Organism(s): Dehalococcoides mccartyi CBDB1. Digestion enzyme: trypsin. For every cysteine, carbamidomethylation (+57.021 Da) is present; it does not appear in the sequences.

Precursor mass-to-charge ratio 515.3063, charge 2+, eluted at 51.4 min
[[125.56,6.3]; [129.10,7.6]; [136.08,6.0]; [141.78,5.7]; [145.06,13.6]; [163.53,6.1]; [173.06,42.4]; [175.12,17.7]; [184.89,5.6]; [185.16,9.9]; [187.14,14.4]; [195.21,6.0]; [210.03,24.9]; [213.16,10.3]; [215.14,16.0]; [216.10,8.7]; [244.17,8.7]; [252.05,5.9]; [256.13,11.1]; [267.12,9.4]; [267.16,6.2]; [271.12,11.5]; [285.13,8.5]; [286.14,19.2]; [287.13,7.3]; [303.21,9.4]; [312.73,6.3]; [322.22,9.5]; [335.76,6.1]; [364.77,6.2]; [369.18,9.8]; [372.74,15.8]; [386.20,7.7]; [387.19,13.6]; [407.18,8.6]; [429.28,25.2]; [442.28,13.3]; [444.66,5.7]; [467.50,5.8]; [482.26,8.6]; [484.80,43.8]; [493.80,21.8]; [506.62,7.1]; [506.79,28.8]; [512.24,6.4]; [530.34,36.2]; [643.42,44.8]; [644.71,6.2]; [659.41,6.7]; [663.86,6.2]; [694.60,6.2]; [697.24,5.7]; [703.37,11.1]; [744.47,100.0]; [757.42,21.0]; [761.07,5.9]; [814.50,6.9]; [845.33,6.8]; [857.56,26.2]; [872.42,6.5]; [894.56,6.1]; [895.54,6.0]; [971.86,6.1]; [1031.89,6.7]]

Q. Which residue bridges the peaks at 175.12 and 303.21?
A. The peaks are 128.09 apart, matching lysine (K) with residue mass 128.09.

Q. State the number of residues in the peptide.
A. Number of residues: 8.

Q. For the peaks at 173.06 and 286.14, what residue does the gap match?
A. The gap amounts to 113.08; the matching residue is leucine or isoleucine (L/I) at residue mass 113.08.

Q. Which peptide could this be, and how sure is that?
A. (+43.01)-EITLNIKR
Est. probability: 90%

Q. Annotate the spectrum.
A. {"175.12": "y1", "303.21": "y2", "530.34": "y4", "643.42": "y5", "322.22": "y5^2+", "744.47": "y6", "372.74": "y6^2+", "857.56": "y7", "429.28": "y7^2+", "173.06": "b1", "286.14": "b2", "387.19": "b3", "369.18": "b3-H2O", "482.26": "b4-H2O", "145.06": "a1", "506.79": "precursor-NH3^2+", "187.14": "internal IT-CO", "215.14": "internal IT"}

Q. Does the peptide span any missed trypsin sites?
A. 1 left uncut: after K7.